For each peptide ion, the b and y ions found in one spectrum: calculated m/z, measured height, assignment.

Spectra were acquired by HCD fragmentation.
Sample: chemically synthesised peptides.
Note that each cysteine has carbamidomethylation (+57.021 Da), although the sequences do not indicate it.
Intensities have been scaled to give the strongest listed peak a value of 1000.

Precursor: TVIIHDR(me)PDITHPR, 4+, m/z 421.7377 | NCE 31
175.119 = 50 = y1 / 201.123 = 140 = b2 /
272.172 = 120 = y2 / 314.207 = 10 = b3 /
409.231 = 40 = y3 / 419.886 = 830 = y10^3 /
457.581 = 210 = y11^3 / 495.276 = 60 = y12^3 /
503.283 = 180 = y8^2 / 510.278 = 50 = y4 /
531.291 = 30 = b9^2 / 560.797 = 370 = y9^2 /
623.362 = 90 = y5 / 629.326 = 1000 = y10^2 /
685.868 = 250 = y11^2 / 835.442 = 50 = y7

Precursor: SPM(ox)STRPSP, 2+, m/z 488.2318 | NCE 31
116.071 = 140 = y1 / 185.092 = 170 = b2 /
300.155 = 60 = y3 / 387.184 = 110 = b7^2 /
430.700 = 80 = b8^2 / 444.716 = 1000 = y8^2 /
557.304 = 200 = y5 / 644.336 = 560 = y6 /
676.308 = 100 = b6 / 791.372 = 390 = y7

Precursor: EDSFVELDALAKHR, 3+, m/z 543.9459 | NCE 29
175.119 = 70 = y1 / 245.077 = 80 = b2 /
256.159 = 10 = y4^2 / 312.178 = 110 = y2 /
312.701 = 20 = y5^2 / 332.109 = 40 = b3 /
348.219 = 80 = y6^2 / 405.733 = 110 = y7^2 /
440.273 = 80 = y3 / 462.275 = 310 = y8^2 /
511.310 = 170 = y4 / 526.796 = 1000 = y9^2 /
576.330 = 1000 = y10^2 / 624.394 = 80 = y5 /
649.864 = 170 = y11^2 / 693.380 = 240 = y12^2 /
695.431 = 90 = y6 / 750.894 = 60 = y13^2 /
810.458 = 130 = y7 / 923.542 = 70 = y8 /
1052.585 = 50 = y9 / 1151.653 = 10 = y10

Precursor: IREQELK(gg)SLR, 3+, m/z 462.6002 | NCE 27
175.119 = 140 = y1 / 264.150 = 50 = b4^2 /
270.192 = 40 = b2 / 288.203 = 120 = y2 /
309.190 = 180 = y4^2 / 328.672 = 180 = b5^2 /
365.732 = 190 = y5^2 / 375.235 = 1000 = y3 /
385.214 = 20 = b6^2 / 399.235 = 40 = b3 /
506.283 = 120 = b7^2 / 527.294 = 280 = b4 /
549.799 = 30 = b8^2 / 558.804 = 10 = y8^2 /
606.341 = 20 = b9^2 / 617.373 = 870 = y4 /
656.336 = 950 = b5 / 730.457 = 170 = y5 /
769.420 = 380 = b6 / 859.500 = 50 = y6

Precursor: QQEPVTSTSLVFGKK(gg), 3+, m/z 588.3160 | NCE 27
257.124 = 30 = b2 / 261.156 = 90 = y1 /
297.174 = 20 = y4^2 / 346.708 = 50 = y5^2 /
386.167 = 50 = b3 / 389.251 = 100 = y2 /
446.272 = 390 = y3 / 582.288 = 90 = b5 /
591.330 = 30 = y10^2 / 593.341 = 1000 = y4 /
683.336 = 70 = b6 / 689.390 = 140 = y12^2 /
692.409 = 650 = y5 / 753.912 = 20 = y13^2 /
770.368 = 40 = b7 / 805.493 = 180 = y6 /
871.416 = 20 = b8 / 892.525 = 150 = y7 /
958.448 = 110 = b9 / 993.573 = 40 = y8 /
1071.532 = 80 = b10 / 1080.605 = 30 = y9 /
1170.600 = 20 = b11 / 1181.652 = 30 = y10

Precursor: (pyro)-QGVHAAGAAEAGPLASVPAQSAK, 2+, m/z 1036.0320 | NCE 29
147.113 = 30 = y1 / 218.150 = 30 = y2 /
305.182 = 100 = y3 / 405.188 = 310 = b4 /
433.241 = 60 = y4 / 476.225 = 320 = b5 /
502.233 = 10 = b12^2 / 504.278 = 40 = y5 /
547.262 = 270 = b6 / 550.760 = 30 = b13^2 /
601.330 = 1000 = y6 / 604.284 = 160 = b7 /
607.302 = 20 = b14^2 / 642.820 = 20 = b15^2 /
675.321 = 220 = b8 / 700.399 = 80 = y7 /
746.358 = 160 = b9 / 787.431 = 120 = y8 /
858.468 = 70 = y9 / 875.401 = 210 = b10 /
902.471 = 50 = y20^2 / 946.438 = 190 = b11 /
1003.459 = 150 = b12 / 1068.605 = 90 = y11 /
1125.626 = 140 = y12 / 1196.663 = 100 = y13 /
1213.596 = 50 = b14 / 1284.633 = 80 = b15 /
1325.706 = 60 = y14 / 1371.665 = 60 = b16 /
1396.743 = 80 = y15 / 1467.780 = 30 = y16 /
1470.734 = 130 = b17 / 1524.802 = 90 = y17 /
1595.839 = 80 = y18 / 1638.823 = 10 = b19 /
1666.876 = 40 = y19 / 1766.882 = 10 = b20

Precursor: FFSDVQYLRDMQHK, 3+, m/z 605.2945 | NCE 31
147.113 = 70 = y1 / 284.172 = 110 = y2 /
295.144 = 150 = b2 / 382.176 = 20 = b3 /
412.230 = 10 = y3 / 543.271 = 60 = y4 /
545.777 = 20 = y8^2 / 609.806 = 60 = y9^2 /
659.340 = 180 = y10^2 / 716.854 = 90 = y11^2 /
760.370 = 1000 = y12^2 / 765.856 = 20 = b12^2 /
814.399 = 20 = y6 / 833.904 = 250 = y13^2 /
927.483 = 20 = y7 / 1090.546 = 30 = y8 /
1218.605 = 20 = y9

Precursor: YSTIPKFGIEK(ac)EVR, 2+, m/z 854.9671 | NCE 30
175.119 = 30 = y1 / 251.103 = 30 = b2 /
274.187 = 50 = y2 / 352.150 = 130 = b3 /
419.229 = 40 = b7^2 / 465.234 = 20 = b4 /
573.336 = 40 = y4 / 574.327 = 60 = y9^2 /
622.854 = 600 = y10^2 / 679.396 = 50 = y11^2 /
702.378 = 40 = y5 / 729.919 = 20 = y12^2 /
773.435 = 40 = y13^2 / 815.462 = 20 = y6 /
837.451 = 30 = b7 / 872.484 = 180 = y7 /
1019.552 = 240 = y8 / 1147.647 = 70 = y9 /
1244.700 = 1000 = y10 / 1357.784 = 10 = y11 /
1458.832 = 10 = y12

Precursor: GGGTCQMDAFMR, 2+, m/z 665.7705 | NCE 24
115.050 = 20 = b2 / 172.072 = 50 = b3 /
175.119 = 220 = y1 / 273.119 = 280 = b4 /
306.159 = 310 = y2 / 433.150 = 150 = b5 /
453.228 = 380 = y3 / 524.265 = 400 = y4 /
529.714 = 550 = y8^2 / 561.209 = 140 = b6 /
580.238 = 280 = y9^2 / 608.749 = 220 = y10^2 /
637.260 = 90 = y11^2 / 639.292 = 800 = y5 /
692.249 = 120 = b7 / 770.332 = 1000 = y6 /
807.276 = 110 = b8 / 878.313 = 70 = b9 /
898.391 = 960 = y7 / 1025.381 = 100 = b10 /
1058.422 = 790 = y8 / 1156.422 = 50 = b11 /
1159.469 = 20 = y9 / 1216.491 = 10 = y10